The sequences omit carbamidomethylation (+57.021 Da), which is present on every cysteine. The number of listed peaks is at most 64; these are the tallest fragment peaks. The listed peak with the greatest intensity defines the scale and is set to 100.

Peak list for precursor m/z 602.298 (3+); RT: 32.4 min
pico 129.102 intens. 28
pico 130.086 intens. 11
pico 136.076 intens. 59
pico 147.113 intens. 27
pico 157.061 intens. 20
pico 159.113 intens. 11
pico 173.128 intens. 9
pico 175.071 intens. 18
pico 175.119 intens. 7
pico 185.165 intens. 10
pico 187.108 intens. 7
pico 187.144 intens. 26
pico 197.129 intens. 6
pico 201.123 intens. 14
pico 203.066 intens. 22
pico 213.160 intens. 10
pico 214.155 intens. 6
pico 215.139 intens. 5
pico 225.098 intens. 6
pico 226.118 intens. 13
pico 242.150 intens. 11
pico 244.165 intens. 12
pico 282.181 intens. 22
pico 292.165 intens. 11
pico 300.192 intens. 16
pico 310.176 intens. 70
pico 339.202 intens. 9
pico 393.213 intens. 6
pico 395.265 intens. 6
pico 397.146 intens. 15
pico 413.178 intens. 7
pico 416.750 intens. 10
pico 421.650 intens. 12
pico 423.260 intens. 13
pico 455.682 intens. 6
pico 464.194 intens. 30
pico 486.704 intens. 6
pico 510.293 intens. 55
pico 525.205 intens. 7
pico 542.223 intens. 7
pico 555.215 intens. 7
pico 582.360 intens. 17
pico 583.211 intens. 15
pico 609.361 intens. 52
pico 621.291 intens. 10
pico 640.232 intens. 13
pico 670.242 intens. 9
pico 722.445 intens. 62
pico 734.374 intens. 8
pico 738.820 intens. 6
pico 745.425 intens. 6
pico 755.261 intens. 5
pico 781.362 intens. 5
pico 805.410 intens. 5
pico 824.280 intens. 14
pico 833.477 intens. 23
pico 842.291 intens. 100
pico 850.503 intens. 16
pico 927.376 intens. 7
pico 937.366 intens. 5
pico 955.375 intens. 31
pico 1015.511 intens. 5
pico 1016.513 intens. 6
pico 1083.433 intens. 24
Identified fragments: 147.113 is y1, 310.176 is y2, 423.260 is y3, 510.293 is y4, 609.361 is y5, 722.445 is y6, 850.503 is y7, 203.066 is b2, 583.211 is b5, 670.242 is b6, 842.291 is b8, 421.650 is b8^2+, 955.375 is b9, 1083.433 is b10, 542.223 is b10^2+, 129.102 is y1-H2O, 130.086 is y1-NH3, 292.165 is y2-H2O, 833.477 is y7-NH3, 416.750 is y7-H2O^2+, 824.280 is b8-H2O, 937.366 is b9-H2O, 175.071 is a2, 555.215 is a5, 927.376 is a9, 159.113 is internal VS-CO, 173.128 is internal SI-CO, 185.165 is internal LV-CO, 187.108 is internal VS, 201.123 is internal SI, 213.160 is internal LV, 214.155 is internal IQ-CO, 225.098 is internal HS, 242.150 is internal IQ, 282.181 is internal LVS-H2O, 300.192 is internal LVS, 397.146 is internal HSGD, 136.076 is imm Y
Matches:
#1 SDDQHSGDIQLVSIYK - confident
Chemical formula: C77H121N21O29
Theoretical neutral mass: 1803.8639 Da
Explained intensity: 77%
Bond coverage: 11 of 15
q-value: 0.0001
Protein: ATPase AAA-type core domain-containing protein (Cthe_2132, A3DHA8)
Location: 266-281
Protein's organism: Acetivibrio thermocellus
Precursor neutral mass: 1803.872 Da
Order not fixed by the main ion series: S1-D2, D3-H5, G7-D8
Apparently also in the isolation window: KTEDFIAEQYPQIPK (3+, m/z 602.98): 244.165 is y2, 582.360 is y5, 621.291 is b5, 734.374 is b6, 745.425 is y6, 805.410 is b7

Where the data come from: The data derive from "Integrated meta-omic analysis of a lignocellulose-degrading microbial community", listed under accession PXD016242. Experimental condition: organism: SEM1b microbial consortium (Ruminiclostridium thermocellum, Coprothermobacter proteolyticus, Methanothermobacter thermautotrophicus and others); material: cells from culture; medium: spruce cellulose medium; time: 23 h. Enzymatic digestion was performed using trypsin. Peptides were fragmented with HCD and the spectra were recorded on Q Exactive.